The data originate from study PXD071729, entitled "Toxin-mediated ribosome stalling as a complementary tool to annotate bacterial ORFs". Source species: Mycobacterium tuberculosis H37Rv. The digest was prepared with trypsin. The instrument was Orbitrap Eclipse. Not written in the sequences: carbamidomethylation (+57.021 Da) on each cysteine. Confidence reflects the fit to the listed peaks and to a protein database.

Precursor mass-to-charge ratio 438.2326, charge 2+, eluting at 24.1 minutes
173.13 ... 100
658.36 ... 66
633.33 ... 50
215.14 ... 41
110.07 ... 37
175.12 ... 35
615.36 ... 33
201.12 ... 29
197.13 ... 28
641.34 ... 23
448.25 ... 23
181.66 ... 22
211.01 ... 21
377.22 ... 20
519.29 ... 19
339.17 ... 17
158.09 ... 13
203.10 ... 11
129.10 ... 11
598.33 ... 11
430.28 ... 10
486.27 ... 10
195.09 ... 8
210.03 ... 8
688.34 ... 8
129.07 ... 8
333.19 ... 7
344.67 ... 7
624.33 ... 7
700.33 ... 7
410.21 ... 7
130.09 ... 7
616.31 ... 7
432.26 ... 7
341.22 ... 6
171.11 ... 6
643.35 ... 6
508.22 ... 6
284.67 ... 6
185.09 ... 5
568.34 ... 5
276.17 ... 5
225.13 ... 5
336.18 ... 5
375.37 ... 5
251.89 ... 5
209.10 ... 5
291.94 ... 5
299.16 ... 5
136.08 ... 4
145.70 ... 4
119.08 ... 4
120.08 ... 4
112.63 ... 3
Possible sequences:
- EINAATTR 0.99
Molecular formula: C35H62N12O14
Bonds covered: 6 of 7
Protein match: Probable diacyglycerol O-acyltransferase Tgs4 (tgs4, P9WKC3)
Residues: 336-343
Protein's organism: Mycobacterium tuberculosis
Neutral mass: 874.451 Da
Fragment matches:
173.13 ... 100 <?>
658.36 ... 66 <?>
633.33 ... 50 <y6>
215.14 ... 41 <a2>
110.07 ... 37 <?>
175.12 ... 35 <y1>
615.36 ... 33 <?>
201.12 ... 29 <?>
197.13 ... 28 <?>
641.34 ... 23 <?>
448.25 ... 23 <y4>
181.66 ... 22 <?>
211.01 ... 21 <?>
377.22 ... 20 <y3>
519.29 ... 19 <y5>
339.17 ... 17 <b3-H2O>
158.09 ... 13 <y1-NH3>
203.10 ... 11 <?>
129.10 ... 11 <?>
598.33 ... 11 <?>
430.28 ... 10 <?>
486.27 ... 10 <?>
195.09 ... 8 <?>
210.03 ... 8 <?>
688.34 ... 8 <?>
129.07 ... 8 <?>
333.19 ... 7 <?>
344.67 ... 7 <?>
624.33 ... 7 <?>
700.33 ... 7 <?>
410.21 ... 7 <b4-H2O>
130.09 ... 7 <?>
616.31 ... 7 <y6-NH3>
432.26 ... 7 <?>
341.22 ... 6 <?>
171.11 ... 6 <?>
643.35 ... 6 <?>
508.22 ... 6 <?>
284.67 ... 6 <?>
185.09 ... 5 <?>
568.34 ... 5 <?>
276.17 ... 5 <y2>
225.13 ... 5 <b2-H2O>
336.18 ... 5 <?>
375.37 ... 5 <?>
251.89 ... 5 <?>
209.10 ... 5 <?>
291.94 ... 5 <?>
299.16 ... 5 <?>
136.08 ... 4 <?>
145.70 ... 4 <?>
119.08 ... 4 <?>
120.08 ... 4 <?>
112.63 ... 3 <?>